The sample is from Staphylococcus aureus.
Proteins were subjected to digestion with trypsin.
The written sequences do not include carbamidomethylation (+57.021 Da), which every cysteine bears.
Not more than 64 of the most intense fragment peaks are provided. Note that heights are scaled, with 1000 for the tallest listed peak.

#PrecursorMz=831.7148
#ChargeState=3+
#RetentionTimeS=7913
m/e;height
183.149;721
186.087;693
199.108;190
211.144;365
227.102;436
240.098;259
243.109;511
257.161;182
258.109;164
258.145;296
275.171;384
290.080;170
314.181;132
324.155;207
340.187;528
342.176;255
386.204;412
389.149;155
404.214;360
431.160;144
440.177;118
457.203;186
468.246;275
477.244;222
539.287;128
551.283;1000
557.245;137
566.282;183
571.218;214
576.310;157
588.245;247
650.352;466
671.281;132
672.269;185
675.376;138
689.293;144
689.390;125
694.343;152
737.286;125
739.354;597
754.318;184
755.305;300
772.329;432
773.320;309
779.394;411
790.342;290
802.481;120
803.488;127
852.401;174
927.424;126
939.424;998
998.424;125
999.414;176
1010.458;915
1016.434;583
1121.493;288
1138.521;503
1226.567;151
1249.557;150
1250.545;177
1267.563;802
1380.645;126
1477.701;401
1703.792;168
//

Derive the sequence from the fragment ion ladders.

The neutral mass calculated from the precursor m/z 831.7148 and charge 3+ is 2492.123 Da.

Here is the y series, read from the C-terminus and starting from water plus a proton (19.018):
y2 275.171: +256.153 = possibly K + Q
y3 404.214: +129.043 = E
y4 551.283: +147.069 = F
y5 650.352: +99.069 = V
y6 779.394: +129.042 = E
y7 939.424: +160.030 = C(+57.02)
y8 1010.458: +71.034 = A
y9 1138.521: +128.063 = Q
y10 1267.563: +129.042 = E
y11 1380.645: +113.082 = L/I
y12 1477.701: +97.056 = P
y14 1703.792: +226.091 = possibly E + P
Whole peptide (MH+) minus the last y ion: 789.34 = residues left unassigned

b ions: N-terminus first, starting mass one proton (1.007):
b2 186.087: +185.080 = possibly A + N, or G + Q
b3 243.109: +57.022 = G
b4 342.176: +99.067 = V
b5 457.203: +115.027 = D
b6 588.245: +131.042 = M
b7 689.293: +101.048 = T
b8 790.342: +101.049 = T
b10 1016.434: +226.092 = possibly E + P
b12 1226.567: +210.133 = possibly L/I + P

Partial sequence: {185.080}GVDMTT{226.092}PLEQACEVFE{256.153}. L stands for leucine or isoleucine, which have the same mass.

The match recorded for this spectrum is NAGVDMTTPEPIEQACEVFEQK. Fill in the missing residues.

The gap of 185.080 is NA, calculated 185.080.
The gap of 226.092 is PE, calculated 226.095.
The gap of 256.153 is QK, calculated 256.154.
Calculated mass 2492.120 Da; observed 2492.123 Da.

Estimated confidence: 0.99
Peak labels:
- y2, 275.171
- y3, 404.214
- y4, 551.283
- y5, 650.352
- y6, 779.394
- y7, 939.424
- y8, 1010.458
- y9, 1138.521
- y10, 1267.563
- y11, 1380.645
- y12, 1477.701
- y12²⁺, 739.354
- y14, 1703.792
- y14²⁺, 852.401
- b2, 186.087
- b3, 243.109
- b4, 342.176
- b5, 457.203
- b6, 588.245
- b7, 689.293
- b8, 790.342
- b10, 1016.434
- b12, 1226.567
- y2-H2O, 257.161
- y2-NH3, 258.145
- y3-H2O, 386.204
- y9-NH3, 1121.493
- y10-H2O, 1249.557
- y10-NH3, 1250.545
- b5-NH3, 440.177
- b6-NH3, 571.218
- b7-H2O, 671.281
- b7-NH3, 672.269
- b8-H2O, 772.329
- b8-NH3, 773.320
- b10-H2O, 998.424
- b10-NH3, 999.414
- a4, 314.181
- int. PI-CO, 183.149
- int. TP, 199.108
- int. PI, 211.144
- int. PE, 227.102
- int. EQ-H2O, 240.098
- int. EQ, 258.109
- int. CE, 290.080
- int. PEP, 324.155
- int. EPI, 340.187
- int. CEV, 389.149
- int. PIEQ, 468.246
- int. PIEQA, 539.287
- int. PEPIE, 566.282
- int. PEPIEQ, 694.343
Probable co-eluting peptide: QAMKDAGLTNSDIDEVILVGGSTR, 3+, precursor 830.76. Ions: y5 477.244, y6 576.310, y7 689.390, y8 802.481